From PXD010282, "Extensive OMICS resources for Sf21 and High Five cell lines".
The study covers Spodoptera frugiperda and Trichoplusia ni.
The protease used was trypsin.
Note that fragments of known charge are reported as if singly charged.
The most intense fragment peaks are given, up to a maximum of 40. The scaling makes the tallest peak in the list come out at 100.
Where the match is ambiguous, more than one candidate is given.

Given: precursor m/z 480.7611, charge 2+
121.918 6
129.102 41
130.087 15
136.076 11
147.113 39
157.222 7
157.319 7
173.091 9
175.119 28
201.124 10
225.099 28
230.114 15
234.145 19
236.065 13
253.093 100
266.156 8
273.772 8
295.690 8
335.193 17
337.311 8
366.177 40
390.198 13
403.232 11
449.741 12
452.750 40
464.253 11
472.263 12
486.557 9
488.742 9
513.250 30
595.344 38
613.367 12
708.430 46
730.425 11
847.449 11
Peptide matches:
#1 DHIFITSK	0.99
Modifications: none; Elemental formula: C44H69N11O13; Error: +0.0 ppm; Intensity explained: 59%; Backbone bonds with an ion: 6 of 7; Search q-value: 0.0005; Observed mass: 959.508 Da; Termini: one end was not made by the enzyme
Fragment assignments: y1 +K at 147.113 | y2 +S at 234.145 | y3 +T at 335.193 | y5 +FI at 595.344 | y6 +I at 708.430 | b2 +DH at 253.093 | b3 +I at 366.177 | b4 +F at 513.250 | y1-H2O at 129.102 | y1-NH3 at 130.087 | a2 at 225.099